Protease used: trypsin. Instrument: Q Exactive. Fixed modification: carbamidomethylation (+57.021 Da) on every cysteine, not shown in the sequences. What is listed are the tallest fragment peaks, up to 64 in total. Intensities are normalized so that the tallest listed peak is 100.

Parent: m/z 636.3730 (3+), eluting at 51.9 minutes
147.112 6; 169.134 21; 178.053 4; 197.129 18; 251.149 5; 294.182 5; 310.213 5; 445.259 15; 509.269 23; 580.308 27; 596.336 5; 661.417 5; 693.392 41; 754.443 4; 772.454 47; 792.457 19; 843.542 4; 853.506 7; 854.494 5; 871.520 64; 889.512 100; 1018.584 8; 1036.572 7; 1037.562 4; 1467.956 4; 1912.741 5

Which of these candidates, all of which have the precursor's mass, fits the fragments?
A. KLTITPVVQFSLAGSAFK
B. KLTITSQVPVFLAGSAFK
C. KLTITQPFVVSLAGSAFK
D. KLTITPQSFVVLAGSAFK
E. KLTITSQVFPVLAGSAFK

Choice E, KLTITSQVFPVLAGSAFK.

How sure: very strong
What each peak is: 147.112 [y1], 169.134 [int PV-CO], 197.129 [int PV], 294.182 [y2], 310.213 [int PVL], 445.259 [y9^2+], 509.269 [y5], 580.308 [y6], 693.392 [y7], 754.443 [b7-H2O], 772.454 [b7], 792.457 [y8], 853.506 [b8-H2O], 854.494 [b8-NH3], 871.520 [b8], 889.512 [y9], 1018.584 [b9], 1036.572 [y10]